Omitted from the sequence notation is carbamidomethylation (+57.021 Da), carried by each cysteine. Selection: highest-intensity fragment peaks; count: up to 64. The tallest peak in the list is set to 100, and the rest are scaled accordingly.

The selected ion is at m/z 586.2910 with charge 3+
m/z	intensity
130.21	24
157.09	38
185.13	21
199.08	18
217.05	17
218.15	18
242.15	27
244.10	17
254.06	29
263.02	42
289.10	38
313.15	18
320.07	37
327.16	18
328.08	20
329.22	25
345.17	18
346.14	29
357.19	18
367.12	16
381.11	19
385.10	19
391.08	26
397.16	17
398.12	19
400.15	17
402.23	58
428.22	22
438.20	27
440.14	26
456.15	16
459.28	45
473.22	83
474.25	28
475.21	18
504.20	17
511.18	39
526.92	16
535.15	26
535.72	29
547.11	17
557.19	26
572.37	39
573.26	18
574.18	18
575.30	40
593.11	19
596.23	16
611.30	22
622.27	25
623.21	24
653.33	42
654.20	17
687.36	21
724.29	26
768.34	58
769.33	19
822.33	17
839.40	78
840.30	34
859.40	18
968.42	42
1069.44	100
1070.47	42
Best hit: M(+15.99)DGAIAITEADGHIQAK - 99%
Modified residues: oxidation on M1
Formula: C73H121N21O27S
Monoisotopic mass: 1755.8461 Da
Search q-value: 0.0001
Protein: ornithine cyclodeaminase (Tery_4659, Q10VU6)
Protein positions: 404-420
Species: Trichodesmium erythraeum
Precursor neutral mass: 1755.851 Da
Order taken from the database: M1-D2, A16-K17
Ions assigned:
130.21	24	?
157.09	38	?
185.13	21	?
199.08	18	?
217.05	17	?
218.15	18	y2
242.15	27	?
244.10	17	?
254.06	29	?
263.02	42	b2
289.10	38	?
313.15	18	?
320.07	37	b3
327.16	18	y6 2+
328.08	20	?
329.22	25	?
345.17	18	?
346.14	29	y3
357.19	18	?
367.12	16	?
381.11	19	?
385.10	19	?
391.08	26	b4
397.16	17	?
398.12	19	?
400.15	17	?
402.23	58	?
428.22	22	?
438.20	27	?
440.14	26	?
456.15	16	?
459.28	45	y4
473.22	83	?
474.25	28	?
475.21	18	?
504.20	17	b5
511.18	39	?
526.92	16	?
535.15	26	?
535.72	29	y10 2+
547.11	17	?
557.19	26	b6-H2O
572.37	39	b12-H2O 2+
573.26	18	?
574.18	18	?
575.30	40	b6
593.11	19	?
596.23	16	y5
611.30	22	?
622.27	25	?
623.21	24	?
653.33	42	y6
654.20	17	y6 isotope
687.36	21	?
724.29	26	?
768.34	58	y7
769.33	19	y7 isotope
822.33	17	y8-NH3
839.40	78	y8
840.30	34	y8 isotope
859.40	18	?
968.42	42	y9
1069.44	100	y10
1070.47	42	y10 isotope

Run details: The sample was obtained from Trichodesmium erythraeum IMS101. Sample conditions: strain: IMS101. Protease: trypsin. Mass spectrometer: Orbitrap Fusion. Fragments were measured at unit resolution, so match them within 0.5 m/z.